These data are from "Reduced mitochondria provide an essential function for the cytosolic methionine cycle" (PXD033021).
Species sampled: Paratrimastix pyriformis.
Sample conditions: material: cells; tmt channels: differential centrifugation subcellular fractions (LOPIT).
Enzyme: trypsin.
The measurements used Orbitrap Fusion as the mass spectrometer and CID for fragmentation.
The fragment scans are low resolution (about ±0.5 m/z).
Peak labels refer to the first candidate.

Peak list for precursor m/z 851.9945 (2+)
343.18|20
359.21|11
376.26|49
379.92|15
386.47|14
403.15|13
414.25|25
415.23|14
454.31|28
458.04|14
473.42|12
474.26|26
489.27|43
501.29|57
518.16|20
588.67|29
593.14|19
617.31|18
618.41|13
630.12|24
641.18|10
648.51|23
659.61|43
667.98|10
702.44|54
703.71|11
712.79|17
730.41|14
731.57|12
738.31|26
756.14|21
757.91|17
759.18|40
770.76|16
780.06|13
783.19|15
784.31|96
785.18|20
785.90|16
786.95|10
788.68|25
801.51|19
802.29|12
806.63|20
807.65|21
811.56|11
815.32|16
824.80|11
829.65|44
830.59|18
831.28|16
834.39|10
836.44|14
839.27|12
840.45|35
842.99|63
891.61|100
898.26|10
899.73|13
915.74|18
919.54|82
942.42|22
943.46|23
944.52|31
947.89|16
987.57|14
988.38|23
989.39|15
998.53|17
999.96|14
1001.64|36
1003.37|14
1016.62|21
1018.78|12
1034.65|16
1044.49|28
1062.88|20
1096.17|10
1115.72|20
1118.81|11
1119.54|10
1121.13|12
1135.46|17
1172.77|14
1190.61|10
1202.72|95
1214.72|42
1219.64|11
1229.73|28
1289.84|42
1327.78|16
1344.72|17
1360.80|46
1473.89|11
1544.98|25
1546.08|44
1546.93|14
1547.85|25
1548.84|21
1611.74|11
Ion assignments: b6 = 784.31, y9 = 1202.72, y6 = 919.54, parent-H2O++ = 842.99, b3 = 501.29, y1 = 376.26, y11 = 1360.80, y4 = 659.61, y2 = 489.27, b10 = 1214.72, y10 = 1289.84, b8 = 1044.49, b2 = 414.25, y5 = 788.68, y7-H2O or a8 = 1016.62, b1 = 343.18, b6 isotope = 785.18, b9 = 1115.72, y7 = 1034.65, b11 = 1327.78, a3 = 473.42
Match: (tmt)-LASPADMEAVLK(tmt) (firm, 99%)
Modified residues: a TMT 6/10/11-plex tag on the N-terminus and a TMT 6/10/11-plex tag on K12
Formula: C70[13C]8H133N15[15N]2O22S
Theoretical neutral mass: 1701.9741 Da
Precursor error: +0.2 ppm
Intensity explained: 36%
Backbone bonds with an ion: 10 of 11
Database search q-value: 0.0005
Precursor neutral mass: 1701.974 Da